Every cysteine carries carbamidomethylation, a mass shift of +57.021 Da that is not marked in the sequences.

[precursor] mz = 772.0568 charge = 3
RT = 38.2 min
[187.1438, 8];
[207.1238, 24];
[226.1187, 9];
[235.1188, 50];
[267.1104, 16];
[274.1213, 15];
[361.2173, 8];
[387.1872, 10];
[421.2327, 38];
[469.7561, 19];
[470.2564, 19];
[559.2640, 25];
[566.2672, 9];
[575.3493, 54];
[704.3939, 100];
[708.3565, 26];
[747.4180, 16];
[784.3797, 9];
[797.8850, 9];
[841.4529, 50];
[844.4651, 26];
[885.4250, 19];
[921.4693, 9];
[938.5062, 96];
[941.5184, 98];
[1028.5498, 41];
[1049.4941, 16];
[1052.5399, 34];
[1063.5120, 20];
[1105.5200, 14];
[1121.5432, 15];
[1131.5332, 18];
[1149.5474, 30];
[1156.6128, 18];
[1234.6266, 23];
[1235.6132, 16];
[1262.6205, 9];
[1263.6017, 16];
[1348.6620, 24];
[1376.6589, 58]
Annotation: 361.2173 -> y3, 575.3493 -> y5, 704.3939 -> y6, 841.4529 -> y7, 421.2327 -> y7++, 938.5062 -> y8, 469.7561 -> y8++, 1052.5399 -> y9, 274.1213 -> b2, 559.2640 -> b4, 784.3797 -> b6, 885.4250 -> b7, 1149.5474 -> b9, 1262.6205 -> b10, 1376.6589 -> b11, 921.4693 -> y8-NH3, 1131.5332 -> b9-H2O, 566.2672 -> b9-H2O++, 1121.5432 -> a9, 1234.6266 -> a10, 1348.6620 -> a11, 207.1238 -> int(PH-CO), 226.1187 -> int(PQ), 235.1188 -> int(PH), 267.1104 -> int(HE), 470.2564 -> y8++ isotope
Assignment: LCERPQTYTLNPHETISVR
ID confidence: 99%
Not ruled out: none
Modified residues: only the fixed ones; Calculated mass: 2313.1536 Da; Mass error: -2.2 ppm; Protein: Coatomer subunit beta (LMXM_20_1350, E9AUS4); Residues: 803-821; Organism: Leishmania mexicana; Neutral mass: 2313.149 Da

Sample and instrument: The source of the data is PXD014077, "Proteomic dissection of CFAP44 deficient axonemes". Sampled organism(s): Leishmania mexicana MHOM/GT/2001/U1103. Experimental condition: strain: MHOM/GT/2001/U1103 Cas9 T7; material: flagellar skeletons (axonemes) of promastigotes; genotype: parental (Cas9 T7); extract: detergent- and salt-insoluble flagellar skeleton fraction. The protease here was trypsin. The instrument was Q Exactive, and the fragmentation method was HCD.